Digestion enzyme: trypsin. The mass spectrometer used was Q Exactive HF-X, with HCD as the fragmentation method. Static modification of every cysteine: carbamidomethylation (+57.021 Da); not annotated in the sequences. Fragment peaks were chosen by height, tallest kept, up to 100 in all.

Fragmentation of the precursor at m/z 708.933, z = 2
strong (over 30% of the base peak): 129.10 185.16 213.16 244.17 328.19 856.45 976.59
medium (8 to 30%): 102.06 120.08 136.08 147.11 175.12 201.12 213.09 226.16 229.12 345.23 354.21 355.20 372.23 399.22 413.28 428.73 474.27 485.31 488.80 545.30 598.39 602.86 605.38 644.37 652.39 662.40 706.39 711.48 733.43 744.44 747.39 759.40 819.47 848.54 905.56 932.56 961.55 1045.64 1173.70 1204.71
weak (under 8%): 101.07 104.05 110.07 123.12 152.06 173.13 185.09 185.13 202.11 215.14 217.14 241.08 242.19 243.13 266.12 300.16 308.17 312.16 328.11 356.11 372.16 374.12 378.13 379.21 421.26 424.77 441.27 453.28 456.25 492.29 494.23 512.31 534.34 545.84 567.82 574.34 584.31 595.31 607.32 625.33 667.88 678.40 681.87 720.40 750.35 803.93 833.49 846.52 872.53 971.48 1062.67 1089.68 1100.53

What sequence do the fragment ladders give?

The 2+ precursor ion, m/z 708.933, has neutral mass 1415.851 Da.

Starting from water plus a proton (19.018), the y series reads from the C-terminus:
y1 147.11: +128.09 = K
y2 244.17: +97.06 = P
y3 372.23: +128.06 = Q
y4 485.31: +113.08 = L/I
y5 598.39: +113.08 = L/I
y6 711.48: +113.09 = L/I
y7 848.54: +137.06 = H
y8 905.56: +57.02 = G
y9 976.59: +71.03 = A
y10 1089.68: +113.09 = L/I
y11 1204.71: +115.03 = D
Spacing between the final y ion and MH+: 212.15 = a gap (could be L/I + V, in either order)

Take a proton (1.007) as the start and read the b series from the N-terminus:
b2 213.16: +212.15 = a gap (could be L/I + V, in either order)
b3 328.19: +115.03 = D
b4 441.27: +113.08 = L/I
b5 512.31: +71.04 = A
b7 706.39: +194.08 = a gap (could be G + H, in either order)
b8 819.47: +113.08 = L/I
b9 932.56: +113.09 = L/I
b10 1045.64: +113.08 = L/I
b11 1173.70: +128.06 = Q
End of the b ladder to MH+ - H2O: 225.15 = a gap (could be K + P, in either order)

These singly charged ions give only part of the sequence: [212.15]DLAGHLLLQPK. Leu and Ile weigh the same, so both are written L.

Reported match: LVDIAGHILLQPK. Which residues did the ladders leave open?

212.15: LV, 212.152 by calculation
Total: 1415.850 Da calculated, 1415.851 Da from the precursor.

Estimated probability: 99%
Annotated peaks: Q immonium = 101.07, H immonium = 110.07, y1-H2O = 129.10, y1 = 147.11, int. IA = 185.13, a2 = 185.16, int. DI-CO = 201.12, b2 = 213.16, y2-H2O = 226.16, int. DI = 229.12, y2 = 244.17, int. AGH = 266.12, int. DIA = 300.16, int. GHI = 308.17, b3 = 328.19, y3-H2O = 354.21, y3-NH3 = 355.20, y3 = 372.23, int. IAGH = 379.21, int. VDIA = 399.22, int. GHIL = 421.26, y7++ = 424.77, b4 = 441.27, y8++ = 453.28, y4 = 485.31, y9++ = 488.80, b5 = 512.31, y5 = 598.39, y11++ = 602.86, y12++ = 652.39, a7 = 678.40, b7 = 706.39, y6 = 711.48, b8 = 819.47, y7 = 848.54, y8 = 905.56, b9 = 932.56, y9 = 976.59, b10 = 1045.64, y10 = 1089.68, b11 = 1173.70, y11 = 1204.71